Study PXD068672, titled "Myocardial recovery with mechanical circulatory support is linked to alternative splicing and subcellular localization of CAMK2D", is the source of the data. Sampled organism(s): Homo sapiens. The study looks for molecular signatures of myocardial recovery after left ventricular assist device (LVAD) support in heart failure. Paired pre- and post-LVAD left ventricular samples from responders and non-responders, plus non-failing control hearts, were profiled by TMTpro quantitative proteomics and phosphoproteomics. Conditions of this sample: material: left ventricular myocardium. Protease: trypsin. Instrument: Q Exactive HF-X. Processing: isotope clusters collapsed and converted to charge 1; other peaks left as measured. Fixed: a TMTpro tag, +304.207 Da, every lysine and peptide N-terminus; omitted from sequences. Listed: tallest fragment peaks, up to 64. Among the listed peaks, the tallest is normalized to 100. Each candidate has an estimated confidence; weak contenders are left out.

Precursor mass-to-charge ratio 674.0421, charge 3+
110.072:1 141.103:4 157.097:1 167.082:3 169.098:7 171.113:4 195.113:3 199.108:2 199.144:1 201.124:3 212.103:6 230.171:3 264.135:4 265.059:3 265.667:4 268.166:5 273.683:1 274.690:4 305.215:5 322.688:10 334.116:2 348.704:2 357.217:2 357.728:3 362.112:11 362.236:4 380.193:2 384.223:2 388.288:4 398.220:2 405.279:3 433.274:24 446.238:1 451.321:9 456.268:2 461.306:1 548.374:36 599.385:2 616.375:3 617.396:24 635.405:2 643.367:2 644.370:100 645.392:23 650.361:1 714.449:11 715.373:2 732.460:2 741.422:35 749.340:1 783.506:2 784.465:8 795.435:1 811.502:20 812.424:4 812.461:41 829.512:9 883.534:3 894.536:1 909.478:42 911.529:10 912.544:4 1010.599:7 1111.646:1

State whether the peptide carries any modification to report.
Yes, the peptide bears phosphorylation on S12.

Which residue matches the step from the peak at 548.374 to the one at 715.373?
The residue matching the gap of 166.999 is serine (S) with phosphorylation, residue mass 166.998.

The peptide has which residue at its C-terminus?
Lysine [K].

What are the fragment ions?
y1 at 451.321, y2 at 548.374, y2++ at 274.690, y3 at 715.373, y4 at 812.424, y5 at 909.478, b1 at 362.236, b2 at 433.274, b4 at 644.370, b5 at 741.422, b6 at 812.461, b7 at 911.529, b8 at 1010.599, b9 at 1111.646, y3-H3PO4 at 617.396, y4-H3PO4 at 714.449, y4-H3PO4++ at 357.728, y5-H3PO4 at 811.502, y5-H2O++ at 446.238, y6-H3PO4 at 912.544, b6-NH3 at 795.435, a2 at 405.279, a4 at 616.375, a6 at 784.465, a7 at 883.534, internal AP-CO at 141.103, internal AP at 169.098, internal AV at 171.113, internal PP at 195.113, internal TP at 199.108, internal VV at 199.144, internal VT at 201.124, internal PN at 212.103, internal PS(ph) at 265.059, internal PAV at 268.166, internal PPS(ph) at 362.112, internal APNP at 380.193, whole tag at 305.215

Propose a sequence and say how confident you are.
GAPNPAVVTPPS(ph)PK [almost certain]

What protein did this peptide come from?
Nascent polypeptide-associated complex subunit alpha, muscle-specific form (NACA, E9PAV3), residues 1285 to 1298.

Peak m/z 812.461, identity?
At m/z 812.461: b6, corresponding to the first 6 residues (GAPNPA), charge 1+.

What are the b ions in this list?
b1, b2, b4, b5, b6, b7, b8 and b9.

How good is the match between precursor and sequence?
Error in ppm: -0.3 (calculated m/z 674.0423).